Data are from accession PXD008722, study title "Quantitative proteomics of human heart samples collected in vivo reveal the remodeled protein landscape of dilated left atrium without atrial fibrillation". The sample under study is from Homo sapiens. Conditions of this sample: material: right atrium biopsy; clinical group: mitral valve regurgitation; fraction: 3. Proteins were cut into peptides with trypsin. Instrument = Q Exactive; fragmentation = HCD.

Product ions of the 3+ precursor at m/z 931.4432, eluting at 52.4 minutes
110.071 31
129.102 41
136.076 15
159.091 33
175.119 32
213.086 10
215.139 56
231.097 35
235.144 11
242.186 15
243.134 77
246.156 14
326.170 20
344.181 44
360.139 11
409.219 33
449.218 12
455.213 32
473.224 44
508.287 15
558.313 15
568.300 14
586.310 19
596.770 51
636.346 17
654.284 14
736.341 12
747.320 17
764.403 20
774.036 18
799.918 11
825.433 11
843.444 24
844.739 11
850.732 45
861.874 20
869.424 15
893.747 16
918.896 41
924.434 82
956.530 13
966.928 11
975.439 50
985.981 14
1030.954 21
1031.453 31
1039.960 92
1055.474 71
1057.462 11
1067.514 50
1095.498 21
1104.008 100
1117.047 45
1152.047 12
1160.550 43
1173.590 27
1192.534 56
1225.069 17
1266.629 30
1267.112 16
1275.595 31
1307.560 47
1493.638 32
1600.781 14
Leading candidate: LETELKELNTQWDHMC[Carbamidomethyl]QQVYAR
Confidence: almost certain, 99%
Modified residues: carbamidomethylation on C16
Chemical formula: C120H186N34O39S2
Calculated mass: 2791.3058 Da
Matched intensity: 83%
Bonds covered: 20 of 21
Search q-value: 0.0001
Source protein: Dystrophin (DMD, P11532)
Residues: 1127-1148
Species: Homo sapiens
Observed mass: 2791.308 Da
Residues whose order the peaks leave open: T10-Q11
Ion assignments: imm. H 110.071, imm. Y 136.076, imm. W 159.091, y1+ 175.119, int(ET-H2O) 213.086, a2+ 215.139, int(ET) 231.097, int(LK) 242.186, b2+ 243.134, y2+ 246.156, b3-H2O+ 326.170, b3+ 344.181, int(ETE) 360.139, y3+ 409.219, b4-H2O+ 455.213, b4+ 473.224, y4+ 508.287, a5+ 558.313, b5-H2O+ 568.300, b5+ 586.310, y9++ 596.770, y5+ 636.346, y10++ 654.284, y11++ 747.320, y6+ 764.403, b7-H2O+ 825.433, b7+ 843.444, y20+++ 850.732, y13++ 861.874, b14++ 869.424, y21+++ 893.747, y14++ 918.896, y7+ 924.434, b8+ 956.530, y15-NH3++ 966.928, y15++ 975.439, y16-H2O++ 1030.954, y16-NH3++ 1031.453, y16++ 1039.960, y8+ 1055.474, y17-NH3++ 1095.498, y17++ 1104.008, y18++ 1160.550, y9+ 1192.534, y19++ 1225.069, y20++ 1275.595, y10+ 1307.560, y11+ 1493.638, b13+ 1600.781